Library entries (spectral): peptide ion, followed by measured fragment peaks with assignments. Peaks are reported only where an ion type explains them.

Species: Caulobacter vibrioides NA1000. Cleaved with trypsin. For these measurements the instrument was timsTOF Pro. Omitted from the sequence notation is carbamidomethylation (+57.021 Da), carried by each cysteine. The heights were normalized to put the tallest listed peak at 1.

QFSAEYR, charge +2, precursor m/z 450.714
[
248.137 [0.01] a2
258.125 [0.02] b2-H2O
276.134 [0.03] b2
304.148 [0.01] y5-H2O++
321.155 [0.13] y2-NH3
338.180 [0.27] y2
345.154 [0.05] b3-H2O
346.140 [0.02] b3-NH3
416.193 [0.01] b4-H2O
467.224 [0.28] y3
538.260 [0.38] y4
545.233 [0.04] b5-H2O
607.277 [0.09] y5-H2O
625.294 [1.00] y5
772.361 [0.17] y6
]
How sure: secure, 99%